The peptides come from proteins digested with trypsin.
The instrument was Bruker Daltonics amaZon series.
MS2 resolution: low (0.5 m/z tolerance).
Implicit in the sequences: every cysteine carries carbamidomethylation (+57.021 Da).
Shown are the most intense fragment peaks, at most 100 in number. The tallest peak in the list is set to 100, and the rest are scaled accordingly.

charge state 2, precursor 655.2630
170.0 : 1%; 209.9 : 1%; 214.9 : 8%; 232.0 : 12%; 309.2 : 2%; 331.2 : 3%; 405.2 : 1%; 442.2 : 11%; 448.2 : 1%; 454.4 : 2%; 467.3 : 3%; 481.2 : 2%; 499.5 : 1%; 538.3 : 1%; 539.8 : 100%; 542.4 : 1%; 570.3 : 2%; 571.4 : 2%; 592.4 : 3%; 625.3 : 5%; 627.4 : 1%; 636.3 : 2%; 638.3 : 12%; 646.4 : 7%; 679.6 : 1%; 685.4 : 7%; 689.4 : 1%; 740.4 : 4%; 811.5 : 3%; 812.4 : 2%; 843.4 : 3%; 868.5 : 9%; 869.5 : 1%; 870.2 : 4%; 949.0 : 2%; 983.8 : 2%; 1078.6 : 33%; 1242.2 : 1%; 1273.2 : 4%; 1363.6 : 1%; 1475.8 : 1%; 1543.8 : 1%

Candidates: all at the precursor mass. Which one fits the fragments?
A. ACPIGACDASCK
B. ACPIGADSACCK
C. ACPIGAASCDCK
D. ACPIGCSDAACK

Option B, ACPIGADSACCK. A count of matched b and y ions gives 9 for A, 14 for B, 9 for C and 7 for D.

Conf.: 0.99
Annotation: b2 232.0; b4 442.2; y3 467.3; b5-H2O 481.2; y4 538.3; y10^2 539.8; y5 625.3; p-H2O^2 646.4; b7 685.4; y6 740.4; y7 811.5; y7 13C 812.4; b9 843.4; y8 868.5; y8 13C 869.5; y10 1078.6